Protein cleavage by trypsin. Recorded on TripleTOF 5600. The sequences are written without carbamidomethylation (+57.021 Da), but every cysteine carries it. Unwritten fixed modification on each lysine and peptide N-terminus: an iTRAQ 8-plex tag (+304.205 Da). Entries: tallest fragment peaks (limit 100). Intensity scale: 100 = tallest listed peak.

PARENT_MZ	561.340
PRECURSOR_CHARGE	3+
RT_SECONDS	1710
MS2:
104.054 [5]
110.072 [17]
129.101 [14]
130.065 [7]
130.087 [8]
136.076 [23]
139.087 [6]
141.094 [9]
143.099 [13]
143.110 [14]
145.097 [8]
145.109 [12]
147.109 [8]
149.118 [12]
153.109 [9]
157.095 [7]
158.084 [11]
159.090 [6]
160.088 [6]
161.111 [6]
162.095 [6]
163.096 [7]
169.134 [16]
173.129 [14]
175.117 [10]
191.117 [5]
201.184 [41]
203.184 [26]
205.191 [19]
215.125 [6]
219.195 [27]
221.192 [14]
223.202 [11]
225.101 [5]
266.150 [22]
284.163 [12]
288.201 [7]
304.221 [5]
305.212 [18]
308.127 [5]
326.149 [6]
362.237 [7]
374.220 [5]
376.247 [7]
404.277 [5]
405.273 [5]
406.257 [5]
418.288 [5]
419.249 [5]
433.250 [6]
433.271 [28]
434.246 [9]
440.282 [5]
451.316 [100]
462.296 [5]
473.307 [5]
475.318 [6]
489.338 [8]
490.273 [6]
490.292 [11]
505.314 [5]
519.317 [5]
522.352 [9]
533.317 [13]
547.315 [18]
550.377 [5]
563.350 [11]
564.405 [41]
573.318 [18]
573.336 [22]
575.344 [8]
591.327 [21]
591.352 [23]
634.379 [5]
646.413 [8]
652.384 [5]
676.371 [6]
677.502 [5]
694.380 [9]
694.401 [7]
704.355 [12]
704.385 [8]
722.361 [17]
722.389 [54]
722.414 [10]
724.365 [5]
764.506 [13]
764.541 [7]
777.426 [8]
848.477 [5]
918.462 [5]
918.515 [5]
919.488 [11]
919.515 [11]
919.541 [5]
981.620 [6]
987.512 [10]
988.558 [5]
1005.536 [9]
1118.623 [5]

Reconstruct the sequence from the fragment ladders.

Precursor neutral mass is 1680.998 Da (m/z 561.340, charge state 3+).

The y-ion series, read from the C-terminus, with a start of 19.018 (water plus a proton):
y1 451.316: +432.298 = K(+304.21)
y2 564.405: +113.089 = L/I
y4 764.506: +200.101 = possibly L/I + S, or T + V
The whole peptide (MH+) lies 917.50 above the last y ion, matching a gap (residues unknown)

Take a proton (1.007) as the start and read the b series from the N-terminus:
b1 433.271: +432.264 = Q with the terminal +304.21
b2 490.292: +57.021 = G
b3 591.352: +101.060 = T
b4 722.389: +131.037 = M
b6 918.515: +196.126 = possibly P + V
b7 1005.536: +87.021 = S
b8 1118.623: +113.087 = L/I
From: last b ion; to: whole peptide (MH+ - H2O); difference: 545.37 = possibly K(+304.21) + L/I

These steps get as far as QGTM{196.126}SLLK, leaving the gaps open. I and L are not distinguished.

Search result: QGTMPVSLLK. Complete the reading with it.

196.126 = PV (calculated 196.121)
The peptide's calculated mass is 1681.006 Da.

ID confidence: confident
Peak labels:
| m/z | ion |
|---|---|
| 104.054 | immonium M |
| 266.150 | int(PVS-H2O) |
| 284.163 | int(PVS) |
| 305.212 | tag ion |
| 405.273 | a1 |
| 433.271 | b1 |
| 451.316 | y1 |
| 462.296 | a2 |
| 490.292 | b2 |
| 563.350 | a3 |
| 564.405 | y2 |
| 573.336 | b3-H2O |
| 591.352 | b3 |
| 722.389 | b4 |
| 764.506 | y4 |
| 918.515 | b6 |
| 987.512 | b7-H2O |
| 1005.536 | b7 |
| 1118.623 | b8 |